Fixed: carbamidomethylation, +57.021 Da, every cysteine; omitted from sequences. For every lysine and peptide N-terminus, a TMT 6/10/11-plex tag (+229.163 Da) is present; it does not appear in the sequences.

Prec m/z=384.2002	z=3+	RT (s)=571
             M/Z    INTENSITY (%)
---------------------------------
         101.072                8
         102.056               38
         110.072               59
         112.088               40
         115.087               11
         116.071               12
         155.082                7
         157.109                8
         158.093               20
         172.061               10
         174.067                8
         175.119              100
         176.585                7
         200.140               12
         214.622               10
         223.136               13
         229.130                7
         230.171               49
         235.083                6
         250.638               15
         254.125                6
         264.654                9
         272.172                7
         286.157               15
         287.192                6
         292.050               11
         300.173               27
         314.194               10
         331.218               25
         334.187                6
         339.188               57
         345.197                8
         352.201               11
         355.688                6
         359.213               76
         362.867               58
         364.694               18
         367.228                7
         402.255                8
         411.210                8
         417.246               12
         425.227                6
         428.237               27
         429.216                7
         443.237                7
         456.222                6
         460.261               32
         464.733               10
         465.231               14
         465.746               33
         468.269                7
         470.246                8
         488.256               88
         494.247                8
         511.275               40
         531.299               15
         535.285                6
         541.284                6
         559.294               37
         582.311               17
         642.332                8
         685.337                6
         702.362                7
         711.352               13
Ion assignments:
ion	m/z
y1	175.119
b2	488.256
b1	359.213
parent-CH4SO+++	362.867
whole tag	230.171
R-NH3 immonium	112.088
E immonium	102.056
b3	559.294
a2	460.261
y3-NH3	428.237
y2	331.218
y1-NH3	158.093
a3	531.299
y3++	223.136
y3-NH3++	214.622
y2-NH3	314.194
b2-H2O	470.246
b4-CH4SO	642.332
y1-H2O	157.109
b3-H2O	541.284
Possible peptides:
#1 EEAM[Oxidation]NRR	0.99
Modified residues: oxidation on M4
Formula: C42[13C]4H80N15[15N]O16S
Calculated monoisotopic mass: 1149.5763 Da
Error: +2.1 ppm
Cleavages seen: 6 of 6
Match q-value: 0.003
Protein match: 26S proteasome non-ATPase regulatory subunit 9 (Psmd9, Q9CR00)
Residues: 117-123

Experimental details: organism=Mus musculus. Experimental condition: material: skeletal muscle. Digestion was done with trypsin. Spectra were acquired on Q Exactive HF.